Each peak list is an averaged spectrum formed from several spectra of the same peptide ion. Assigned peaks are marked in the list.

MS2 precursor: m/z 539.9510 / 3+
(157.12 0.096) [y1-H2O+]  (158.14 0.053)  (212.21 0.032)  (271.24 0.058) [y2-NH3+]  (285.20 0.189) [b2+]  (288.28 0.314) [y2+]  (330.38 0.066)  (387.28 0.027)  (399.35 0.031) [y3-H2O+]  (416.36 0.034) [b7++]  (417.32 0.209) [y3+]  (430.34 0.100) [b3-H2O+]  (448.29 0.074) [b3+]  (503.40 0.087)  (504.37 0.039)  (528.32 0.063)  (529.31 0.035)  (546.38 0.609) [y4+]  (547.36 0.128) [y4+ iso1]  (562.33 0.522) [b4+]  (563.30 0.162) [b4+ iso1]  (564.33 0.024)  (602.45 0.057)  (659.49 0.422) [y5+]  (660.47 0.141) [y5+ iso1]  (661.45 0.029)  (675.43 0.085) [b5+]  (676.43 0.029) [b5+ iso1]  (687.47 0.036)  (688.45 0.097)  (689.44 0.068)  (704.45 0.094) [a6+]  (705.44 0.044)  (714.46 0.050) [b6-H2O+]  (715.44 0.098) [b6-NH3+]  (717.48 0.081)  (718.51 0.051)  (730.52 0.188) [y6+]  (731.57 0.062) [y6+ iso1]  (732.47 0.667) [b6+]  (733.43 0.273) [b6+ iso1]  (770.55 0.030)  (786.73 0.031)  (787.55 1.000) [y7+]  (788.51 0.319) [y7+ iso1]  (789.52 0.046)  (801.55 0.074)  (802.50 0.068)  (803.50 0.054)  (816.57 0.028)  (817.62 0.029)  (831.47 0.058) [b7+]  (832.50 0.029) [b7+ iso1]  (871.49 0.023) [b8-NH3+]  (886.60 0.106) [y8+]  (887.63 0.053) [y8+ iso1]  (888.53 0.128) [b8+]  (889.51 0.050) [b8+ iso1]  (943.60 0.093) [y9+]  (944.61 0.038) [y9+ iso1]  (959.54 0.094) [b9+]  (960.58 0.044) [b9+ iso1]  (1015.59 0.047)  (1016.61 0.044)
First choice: HFYNLGVGAIEEIR
Match confidence: 99%
Lower-ranked matches: none
Modifications: none; Bond coverage: 11 of 13; Residues the ladder does not order: H1-F2, I13-R14

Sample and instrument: The sample was taken from Zea mays. The technique used to fragment the peptides was HCD. Fragment tolerance: 0.5 m/z.